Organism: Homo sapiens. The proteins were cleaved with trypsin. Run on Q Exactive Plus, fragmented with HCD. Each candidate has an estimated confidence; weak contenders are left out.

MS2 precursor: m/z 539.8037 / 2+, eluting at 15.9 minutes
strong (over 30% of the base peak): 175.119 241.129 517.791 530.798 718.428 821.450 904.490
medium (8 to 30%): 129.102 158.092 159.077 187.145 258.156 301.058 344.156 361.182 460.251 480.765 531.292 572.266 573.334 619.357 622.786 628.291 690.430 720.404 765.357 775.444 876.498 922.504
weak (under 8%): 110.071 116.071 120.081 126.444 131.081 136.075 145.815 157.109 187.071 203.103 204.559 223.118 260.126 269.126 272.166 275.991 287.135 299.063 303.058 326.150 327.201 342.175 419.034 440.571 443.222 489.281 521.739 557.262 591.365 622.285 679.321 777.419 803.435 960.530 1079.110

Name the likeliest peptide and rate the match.
TRTFLVGER
Certainty: 99%

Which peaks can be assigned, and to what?
y1 175.119
y3 361.182
y4 460.251
y5 573.334
y6 720.404
y7 821.450
y8++ 489.281
b2 258.156
b5 619.357
b6 718.428
b7 775.444
b8 904.490
y1-H2O 157.109
y1-NH3 158.092
y2-NH3 287.135
y3-NH3 344.156
y4-NH3 443.222
y7-H2O 803.435
y8-NH3 960.530
y8-NH3++ 480.765
b2-NH3 241.129
b3-NH3 342.175
a5 591.365
a6 690.430
a8 876.498
p-H2O++ 530.798
p-NH3++ 531.292
int. GE-CO 159.077
int. GE 187.071
immonium F 120.081